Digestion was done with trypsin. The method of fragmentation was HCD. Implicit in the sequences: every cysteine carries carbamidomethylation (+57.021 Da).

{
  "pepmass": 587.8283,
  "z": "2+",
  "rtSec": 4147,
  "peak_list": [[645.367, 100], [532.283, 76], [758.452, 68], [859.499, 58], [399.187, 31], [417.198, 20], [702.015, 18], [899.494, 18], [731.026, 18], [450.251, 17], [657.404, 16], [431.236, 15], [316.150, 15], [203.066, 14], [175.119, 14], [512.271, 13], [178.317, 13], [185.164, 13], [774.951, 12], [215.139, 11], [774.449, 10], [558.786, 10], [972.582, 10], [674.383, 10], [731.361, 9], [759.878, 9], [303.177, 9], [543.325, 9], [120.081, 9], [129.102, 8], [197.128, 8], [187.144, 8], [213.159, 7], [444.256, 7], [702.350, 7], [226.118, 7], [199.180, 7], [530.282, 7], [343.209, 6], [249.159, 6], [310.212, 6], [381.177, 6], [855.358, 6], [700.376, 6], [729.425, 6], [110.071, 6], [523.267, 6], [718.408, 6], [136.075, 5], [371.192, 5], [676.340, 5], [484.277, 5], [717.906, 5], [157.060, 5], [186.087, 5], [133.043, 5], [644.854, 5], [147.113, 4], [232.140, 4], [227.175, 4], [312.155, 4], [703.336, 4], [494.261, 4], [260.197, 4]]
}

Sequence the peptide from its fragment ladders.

The precursor ion at m/z 587.8283 carries charge 2+, so its neutral mass is 1173.642 Da.

Take water plus a proton (19.018) as the start and read the y series from the C-terminus:
y1 175.119: +156.101 = R
y2 232.140: +57.021 = G
y3 303.177: +71.037 = A
y4 431.236: +128.059 = Q
y5 532.283: +101.047 = T
y6 645.367: +113.084 = L/I
y7 758.452: +113.085 = L/I
y8 859.499: +101.047 = T
y9 972.582: +113.083 = L/I
Delta mass, final y ion to intact peptide (MH+): 202.07 = a gap consistent with A + M, or D + S

b-ion ladder, read starting at the N-terminus, from a single proton (1.007):
b2 203.066: +202.059 = a gap consistent with A + M, or D + S
b3 316.150: +113.084 = L/I
b4 417.198: +101.048 = T
b5 530.282: +113.084 = L/I

Combined: [202.059]LTLLTQAGR. These steps give only the mass of each gap. Each L may be isoleucine.

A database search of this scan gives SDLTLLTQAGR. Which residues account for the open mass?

202.059 = SD (calculated 202.059)
Its calculated mass is 1173.635 Da, and the precursor gives 1173.642.

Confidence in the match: very strong
Fragment matches: 175.119: y1, 187.144: internal-LT-CO, 197.128: internal-LT-H2O, 199.180: internal-LL-CO, 203.066: b2, 215.139: internal-LT, 227.175: internal-LL, 232.140: y2, 303.177: y3, 316.150: b3, 399.187: b4-H2O, 417.198: b4, 431.236: y4, 512.271: b5-H2O, 530.282: b5, 532.283: y5, 645.367: y6, 758.452: y7, 859.499: y8, 972.582: y9